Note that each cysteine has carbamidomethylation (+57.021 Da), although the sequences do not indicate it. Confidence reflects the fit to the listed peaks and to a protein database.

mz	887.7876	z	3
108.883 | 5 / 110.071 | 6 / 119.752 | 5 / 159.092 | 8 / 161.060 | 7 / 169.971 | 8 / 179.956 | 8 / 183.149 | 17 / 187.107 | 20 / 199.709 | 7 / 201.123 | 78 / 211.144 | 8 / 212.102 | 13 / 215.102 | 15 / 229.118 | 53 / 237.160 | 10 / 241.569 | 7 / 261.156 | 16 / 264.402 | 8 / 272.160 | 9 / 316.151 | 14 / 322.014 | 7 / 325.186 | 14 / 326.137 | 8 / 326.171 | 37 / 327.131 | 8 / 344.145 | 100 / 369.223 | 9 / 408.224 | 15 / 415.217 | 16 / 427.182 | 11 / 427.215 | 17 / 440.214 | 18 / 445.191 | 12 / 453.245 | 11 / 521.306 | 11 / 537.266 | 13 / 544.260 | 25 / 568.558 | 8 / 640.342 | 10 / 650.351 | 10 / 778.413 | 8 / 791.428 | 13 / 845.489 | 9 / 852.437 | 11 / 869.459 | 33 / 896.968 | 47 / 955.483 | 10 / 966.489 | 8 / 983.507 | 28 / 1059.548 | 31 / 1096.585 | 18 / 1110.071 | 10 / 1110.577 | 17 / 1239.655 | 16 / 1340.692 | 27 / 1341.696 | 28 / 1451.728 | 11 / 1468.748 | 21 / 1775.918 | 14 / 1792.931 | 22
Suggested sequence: DLDVTPIDPNLQTE[Methyl]INPNHLFNK
Confidence in the match: 0.90
Modified residues: methylation on E14
Calculated monoisotopic mass: 2660.3446 Da
Mass error: -1.4 ppm
Share of listed intensity explained: 80%
Backbone bonds with an ion: 15 of 22
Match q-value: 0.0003
Precursor neutral mass: 2660.341 Da
Marked peaks:
108.883 | 5 "unassigned" / 110.071 | 6 "immonium H" / 119.752 | 5 "unassigned" / 159.092 | 8 "unassigned" / 161.060 | 7 "unassigned" / 169.971 | 8 "unassigned" / 179.956 | 8 "unassigned" / 183.149 | 17 "internal PI-CO" / 187.107 | 20 "internal DV-CO" / 199.709 | 7 "unassigned" / 201.123 | 78 "a2" / 211.144 | 8 "internal PI" / 212.102 | 13 "internal PN" / 215.102 | 15 "internal DV" / 229.118 | 53 "b2" / 237.160 | 10 "unassigned" / 241.569 | 7 "unassigned" / 261.156 | 16 "y2" / 264.402 | 8 "unassigned" / 272.160 | 9 "unassigned" / 316.151 | 14 "a3" / 322.014 | 7 "unassigned" / 325.186 | 14 "internal PNL" / 326.137 | 8 "b3-H2O" / 326.171 | 37 "internal PID" / 327.131 | 8 "internal DPN" / 344.145 | 100 "b3" / 369.223 | 9 "unassigned" / 408.224 | 15 "y3" / 415.217 | 16 "unassigned" / 427.182 | 11 "unassigned" / 427.215 | 17 "internal TPID" / 440.214 | 18 "internal IDPN" / 445.191 | 12 "unassigned" / 453.245 | 11 "internal PNLQ" / 521.306 | 11 "y4" / 537.266 | 13 "internal PIDPN" / 544.260 | 25 "b5" / 568.558 | 8 "unassigned" / 640.342 | 10 "unassigned" / 650.351 | 10 "internal PIDPNL" / 778.413 | 8 "unassigned" / 791.428 | 13 "y13^2" / 845.489 | 9 "unassigned" / 852.437 | 11 "y7-NH3" / 869.459 | 33 "y7" / 896.968 | 47 "y15^2" / 955.483 | 10 "unassigned" / 966.489 | 8 "unassigned" / 983.507 | 28 "y8" / 1059.548 | 31 "y18^2" / 1096.585 | 18 "y9" / 1110.071 | 10 "y19^2" / 1110.577 | 17 "y19^2+i" / 1239.655 | 16 "y10" / 1340.692 | 27 "y11" / 1341.696 | 28 "y11+i" / 1451.728 | 11 "y12-NH3" / 1468.748 | 21 "y12" / 1775.918 | 14 "y15-NH3" / 1792.931 | 22 "unassigned"

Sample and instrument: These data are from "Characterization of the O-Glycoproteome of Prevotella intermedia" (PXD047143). Source organism: Prevotella intermedia ATCC 25611 = DSM 20706. Sample conditions: strain: ATCC 25611. Proteolysis: trypsin. These spectra were measured on Orbitrap Fusion Lumos.